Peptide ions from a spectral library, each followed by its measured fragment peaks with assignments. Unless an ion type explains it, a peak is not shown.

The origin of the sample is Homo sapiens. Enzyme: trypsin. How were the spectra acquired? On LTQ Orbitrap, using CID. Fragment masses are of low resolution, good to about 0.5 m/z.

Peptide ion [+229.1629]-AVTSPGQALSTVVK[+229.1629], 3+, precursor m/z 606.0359
376.22 7.1 (y1), 471.28 2.8 (b8(2+))
475.28 47.7 (y2), 476.36 8.9 (y2 isotope)
527.92 6.9 (b9(2+)), 571.53 2.5 (b10(2+))
574.37 2.1 (y3), 588.26 1.3 (b4)
612.98 4.8 (b11-18(2+)), 621.93 2.3 (b11(2+))
662.53 100.0 (b12-18(2+)), 671.57 62.5 (b12(2+))
721.10 19.6 (b13(2+)), 762.46 1.5 (y5)
Posterior probability: 99%

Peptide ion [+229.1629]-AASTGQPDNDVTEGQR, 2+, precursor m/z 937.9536
360.00 13.3 (y3), 617.31 41.7 (b5)
689.04 33.8 (y6), 918.13 100.0 (y8)
940.26 13.6 (b8-17), 957.21 14.4 (b8)
1130.14 67.2 (y10), 1186.25 33.2 (b10)
1285.63 36.4 (b11), 1386.40 52.3 (b12)
1416.60 20.4 (y13), 1515.79 77.8 (b13)
1574.47 18.1 (y15), 1700.64 19.7 (b15)
Posterior probability: 99%